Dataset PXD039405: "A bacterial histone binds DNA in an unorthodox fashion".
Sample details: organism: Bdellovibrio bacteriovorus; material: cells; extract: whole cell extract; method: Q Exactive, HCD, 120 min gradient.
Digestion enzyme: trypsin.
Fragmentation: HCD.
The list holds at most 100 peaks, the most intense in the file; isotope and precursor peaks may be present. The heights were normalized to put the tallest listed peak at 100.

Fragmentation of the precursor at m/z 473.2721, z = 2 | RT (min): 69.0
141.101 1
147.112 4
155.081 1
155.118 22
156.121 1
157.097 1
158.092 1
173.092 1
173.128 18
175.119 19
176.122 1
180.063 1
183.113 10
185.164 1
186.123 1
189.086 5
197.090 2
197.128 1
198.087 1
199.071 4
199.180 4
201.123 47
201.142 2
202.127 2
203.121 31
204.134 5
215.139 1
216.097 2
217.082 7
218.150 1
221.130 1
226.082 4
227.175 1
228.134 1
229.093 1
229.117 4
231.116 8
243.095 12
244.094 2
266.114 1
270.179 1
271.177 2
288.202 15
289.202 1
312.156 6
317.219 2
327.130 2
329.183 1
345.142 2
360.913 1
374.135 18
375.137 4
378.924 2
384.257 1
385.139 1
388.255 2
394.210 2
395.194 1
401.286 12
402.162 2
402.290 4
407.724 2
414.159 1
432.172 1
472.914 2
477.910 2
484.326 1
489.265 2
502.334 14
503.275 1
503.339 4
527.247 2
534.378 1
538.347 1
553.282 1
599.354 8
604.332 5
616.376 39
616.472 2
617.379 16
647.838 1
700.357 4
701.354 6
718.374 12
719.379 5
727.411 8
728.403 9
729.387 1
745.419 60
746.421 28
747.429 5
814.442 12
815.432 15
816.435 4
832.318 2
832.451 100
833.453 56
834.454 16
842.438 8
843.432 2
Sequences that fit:
1) LSENTLLR, 99%
Modified residues: none | Formula: C40H72N12O14 | Monoisotopic mass: 944.5291 Da | Error: +0.6 ppm | Backbone bonds with an ion: 7 of 7 | From protein: FecR protein domain-containing protein (B9G79_04195, A0A1Z3N5T6) | Order taken from the database: none
Peak annotations: 175.119 y1 | 288.202 y2 | 401.286 y3 | 502.334 y4 | 616.376 y5 | 745.419 y6 | 832.451 y7 | 201.123 b2 | 158.092 y1-17 | 271.177 y2-17 | 384.257 y3-17 | 484.326 y4-18 | 599.354 y5-17 | 727.411 y6-18 | 814.442 y7-18 | 815.432 y7-17 | 407.724 y7-18^2 | 183.113 b2-18 | 312.156 b3-18 | 527.247 b5-18 | 173.128 a2 | 189.086 int SE-28 | 197.128 int TL-18 | 198.087 int NT-18 | 199.071 int SE-18 | 199.180 int LL-28 | 215.139 int TL | 216.097 int NT | 217.082 int SE | 226.082 int EN-18 | 227.175 int LL | 244.094 int EN | 327.130 int ENT-18 | 329.183 int NTL | 345.142 int ENT | 432.172 int SENT | 176.122 y1 13C | 202.127 b2 13C | 402.290 y3 13C | 503.339 y4 13C | 617.379 y5 13C | 746.421 y6 13C | 747.429 y6 13C2 | 816.435 y7-17 13C | 833.453 y7 13C | 834.454 y7 13C2
Likely co-fragmented peptide: DLNTDALGK (2+, m/z 473.75): 147.112 y1 | 204.134 y2 | 229.117 b2 | 317.219 y3 | 388.255 y4 | 604.332 y6 | 718.374 y7